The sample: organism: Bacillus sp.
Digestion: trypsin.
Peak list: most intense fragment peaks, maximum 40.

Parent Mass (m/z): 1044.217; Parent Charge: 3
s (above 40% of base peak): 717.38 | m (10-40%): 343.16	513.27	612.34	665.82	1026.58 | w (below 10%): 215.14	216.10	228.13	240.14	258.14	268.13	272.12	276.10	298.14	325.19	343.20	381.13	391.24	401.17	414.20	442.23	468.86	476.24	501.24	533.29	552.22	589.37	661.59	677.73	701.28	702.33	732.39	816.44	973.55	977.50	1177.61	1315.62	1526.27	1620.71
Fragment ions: y7 = 717.38; y8 = 816.44; y10 = 1026.58; b5 = 442.23; b6 = 513.27; b7 = 612.34; y5-18^2 = 258.14; internal TI = 215.14; internal IN = 228.13; internal AAE = 272.12; internal INP = 325.19; internal AAEA = 343.16; internal PSDT = 401.17
Peptide: VAAEAAVTGDYQTALLAMTINPLVPSDTVAK
Reliability: low, 60%
Precursor neutral mass: 3129.629 Da